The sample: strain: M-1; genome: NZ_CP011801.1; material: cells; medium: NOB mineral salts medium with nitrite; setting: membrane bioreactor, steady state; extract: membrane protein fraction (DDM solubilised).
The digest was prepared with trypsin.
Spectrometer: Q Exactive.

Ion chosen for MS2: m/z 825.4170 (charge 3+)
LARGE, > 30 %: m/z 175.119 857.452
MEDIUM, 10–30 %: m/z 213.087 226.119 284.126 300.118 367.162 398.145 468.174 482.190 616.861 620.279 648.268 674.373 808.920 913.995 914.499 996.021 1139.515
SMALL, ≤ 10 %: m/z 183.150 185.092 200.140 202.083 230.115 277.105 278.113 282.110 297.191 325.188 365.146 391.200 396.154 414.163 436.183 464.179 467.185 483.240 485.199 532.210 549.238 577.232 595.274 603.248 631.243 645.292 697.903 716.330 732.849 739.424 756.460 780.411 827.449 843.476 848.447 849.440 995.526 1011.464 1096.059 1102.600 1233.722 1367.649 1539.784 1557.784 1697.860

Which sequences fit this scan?
APDSNYLPGPDDIYISPSQIRR
Est. probability: 99%
Could also be: nothing close

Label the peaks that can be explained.
175.119 -> y1 | 756.460 -> y6 | 843.476 -> y7 | 616.861 -> y10^2 | 674.373 -> y11^2 | 780.411 -> y13^2 | 808.920 -> y14^2 | 857.452 -> y15^2 | 913.995 -> y16^2 | 995.526 -> y17^2 | 1096.059 -> y19^2 | 284.126 -> b3 | 485.199 -> b5 | 648.268 -> b6 | 739.424 -> y6-NH3 | 1102.600 -> y9-NH3 | 848.447 -> y15-H2O^2 | 467.185 -> b5-H2O | 468.174 -> b5-NH3 | 631.243 -> b6-NH3 | 185.092 -> internal SP | 202.083 -> internal SN | 213.087 -> internal PD | 278.113 -> internal NY | 282.110 -> internal PDS-H2O | 300.118 -> internal PDS | 365.146 -> internal SNY | 367.162 -> internal PGPD | 391.200 -> internal NYL | 414.163 -> internal PDSN | 482.190 -> internal PGPDD | 595.274 -> internal PGPDDI | 914.499 -> y16^2 M+1 | 996.021 -> y17^2 M+1

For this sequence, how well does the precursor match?
Theoretical m/z = 825.4152, thus error = +2.2 ppm.

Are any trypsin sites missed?
1 altogether: after R21.